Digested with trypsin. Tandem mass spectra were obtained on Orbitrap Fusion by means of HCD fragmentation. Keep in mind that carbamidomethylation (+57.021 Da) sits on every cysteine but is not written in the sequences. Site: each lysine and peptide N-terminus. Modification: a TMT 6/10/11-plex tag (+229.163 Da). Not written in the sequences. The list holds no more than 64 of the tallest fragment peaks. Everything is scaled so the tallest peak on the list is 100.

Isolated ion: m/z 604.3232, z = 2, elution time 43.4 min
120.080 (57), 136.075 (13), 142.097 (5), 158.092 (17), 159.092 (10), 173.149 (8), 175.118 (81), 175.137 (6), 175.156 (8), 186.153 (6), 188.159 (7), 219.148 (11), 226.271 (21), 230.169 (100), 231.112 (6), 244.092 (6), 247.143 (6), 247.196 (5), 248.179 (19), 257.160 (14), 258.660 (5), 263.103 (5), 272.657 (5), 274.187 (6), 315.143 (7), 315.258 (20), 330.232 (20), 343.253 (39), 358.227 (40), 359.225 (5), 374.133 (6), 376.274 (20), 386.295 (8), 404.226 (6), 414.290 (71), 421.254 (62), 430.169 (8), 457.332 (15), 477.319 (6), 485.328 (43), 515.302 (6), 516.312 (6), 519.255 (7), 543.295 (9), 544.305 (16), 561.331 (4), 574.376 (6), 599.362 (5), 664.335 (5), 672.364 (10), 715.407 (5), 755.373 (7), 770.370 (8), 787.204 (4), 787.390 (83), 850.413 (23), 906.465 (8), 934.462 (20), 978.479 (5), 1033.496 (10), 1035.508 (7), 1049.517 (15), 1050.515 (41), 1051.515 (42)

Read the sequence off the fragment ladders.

The precursor appears at m/z 604.3232 with charge 2+; its neutral mass is 1206.632 Da.

In the y series, reading runs from the C-terminus and begins at water plus a proton (19.018):
y1 175.118: +156.100 = R
y2 274.187: +99.069 = V
y3 421.254: +147.067 = F
y5 664.335: +243.081 = a gap that may be D + Q, or E + N, or G + W (this step gives no order)
y6 850.413: +186.078 = W
The gap from the last y ion to the whole peptide (MH+) is 357.23, which corresponds to Q with the terminal +229.16

b series from the N-terminal end, starting value H+ (1.007):
b1 358.227: +357.220 = Q with the terminal +229.16
b2 544.305: +186.078 = W
b3 672.364: +128.059 = Q
b4 787.390: +115.026 = D
b5 934.462: +147.072 = F
How far from the last b ion to MH+ minus water? 255.17 = a gap that may be R + V (this step gives no order)

Peptide: QWQDFVR | calculated mass: 1206.635 Da.

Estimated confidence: 99%
Marked peaks: y1 175.118 | y2 274.187 | y3 421.254 | y5 664.335 | y6 850.413 | b1 358.227 | b2 544.305 | b3 672.364 | b4 787.390 | b5 934.462 | y1-NH3 158.092 | y2-NH3 257.160 | y3-NH3 404.226 | y4-NH3 519.255 | b4-NH3 770.370 | a1 330.232 | a2 516.312 | a5 906.465 | internal FV-CO 219.148 | internal QD 244.092 | internal FV 247.143 | internal DF 263.103 | internal WQ 315.143 | internal WQD 430.169 | Imm-F 120.080 | Imm-W 159.092 | cleaved tag 230.169